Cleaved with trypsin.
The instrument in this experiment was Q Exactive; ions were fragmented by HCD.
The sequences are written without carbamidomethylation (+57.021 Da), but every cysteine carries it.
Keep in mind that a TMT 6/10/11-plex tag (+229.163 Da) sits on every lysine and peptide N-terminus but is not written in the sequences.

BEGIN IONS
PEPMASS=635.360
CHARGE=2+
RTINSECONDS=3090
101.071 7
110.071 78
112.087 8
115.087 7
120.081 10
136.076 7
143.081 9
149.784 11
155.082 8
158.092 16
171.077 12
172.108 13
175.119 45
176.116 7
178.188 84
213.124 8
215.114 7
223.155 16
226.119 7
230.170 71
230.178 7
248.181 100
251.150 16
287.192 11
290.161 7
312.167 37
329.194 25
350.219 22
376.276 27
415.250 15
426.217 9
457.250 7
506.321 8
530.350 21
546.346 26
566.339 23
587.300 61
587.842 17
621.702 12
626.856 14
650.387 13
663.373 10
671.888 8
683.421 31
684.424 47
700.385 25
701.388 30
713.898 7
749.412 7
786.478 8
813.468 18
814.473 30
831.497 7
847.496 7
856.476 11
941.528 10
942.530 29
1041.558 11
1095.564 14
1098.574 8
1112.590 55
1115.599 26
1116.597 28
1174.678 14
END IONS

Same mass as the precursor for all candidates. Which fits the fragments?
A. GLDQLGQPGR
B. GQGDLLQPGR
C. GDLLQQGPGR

(B)

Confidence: 99%
Annotated peaks: 230.17 intact tag, 587.30 b4, 175.12 y1, 312.17 y3-NH3, 683.42 y6, 700.39 b5, 329.19 y3, 813.47 b6, 158.09 y1-NH3, 415.25 b2, 287.19 b1, 941.53 b7, 112.09 imm(R-NH3), 101.07 imm(Q), 215.11 y2-NH3, 457.25 y4